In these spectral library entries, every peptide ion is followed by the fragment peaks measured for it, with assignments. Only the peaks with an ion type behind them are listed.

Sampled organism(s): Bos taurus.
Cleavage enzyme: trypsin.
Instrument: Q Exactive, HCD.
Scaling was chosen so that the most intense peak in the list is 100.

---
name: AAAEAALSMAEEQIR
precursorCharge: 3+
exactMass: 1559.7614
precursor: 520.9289
peak_mz: [143.082, 173.092, 175.119, 183.112, 191.085, 201.088, 201.124, 214.119, 219.081, 272.124, 288.202, 343.160, 414.197, 416.261, 485.237, 527.286, 528.282, 545.303, 598.320, 656.330, 667.342, 674.346, 685.354, 745.384, 876.420, 945.442, 963.464]
abundance: [29, 22, 28, 8, 9, 20, 15, 15, 9, 30, 12, 15, 22, 23, 20, 15, 9, 60, 10, 9, 11, 88, 9, 100, 27, 9, 37]
label: ["b2+", "internal AE-CO", "y1+", "internal LS-H2O", "internal SM-CO", "internal AE", "internal LS", "b3+", "internal SM", "internal AAE", "y2+", "b4+", "b5+", "y3+", "b6+", "y4-H2O+", "y4-NH3+", "y4+", "b7+", "y5-H2O+", "b8-H2O+", "y5+", "b8+", "y6+", "y7+", "y8-H2O+", "y8+"]
Estimated confidence: very strong, 99%